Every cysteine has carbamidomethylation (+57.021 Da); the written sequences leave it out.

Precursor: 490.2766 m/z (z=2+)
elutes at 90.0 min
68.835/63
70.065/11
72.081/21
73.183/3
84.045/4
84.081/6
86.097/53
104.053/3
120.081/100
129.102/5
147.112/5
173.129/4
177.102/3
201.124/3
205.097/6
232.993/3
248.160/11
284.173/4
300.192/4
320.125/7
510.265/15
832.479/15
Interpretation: FGDISVITK
Estimated probability: 0.99
Mods: none; Formula: C45H74N10O14; Error: +0.1 ppm; Explained intensity: 69%; Bonds covered: 5 of 8; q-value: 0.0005; Taxon: Caenorhabditis elegans; Precursor neutral mass: 978.539 Da; Order not fixed by the main ion series: I4-I7
Ion assignments:
y1: 147.112
y2: 248.160
y8: 832.479
b2: 205.097
b3: 320.125
y1-H2O: 129.102
a2: 177.102
internal IS-CO: 173.129
internal IS: 201.124
internal ISV: 300.192
V immonium: 72.081
K-NH3 immonium: 84.081
L/I immonium: 86.097
F immonium: 120.081

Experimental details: The sample was obtained from Caenorhabditis elegans. Recorded for this sample: material: whole animals, neuronal proteins labelled by TurboID; genotype: pan-neuronal pkc-1(A160E) gain of function; pan-neuronal TurboID; time: young adult; extract: streptavidin-enriched proteins, total peptides. The sample was digested using trypsin. The spectra come from Q Exactive HF, and fragmentation was by HCD.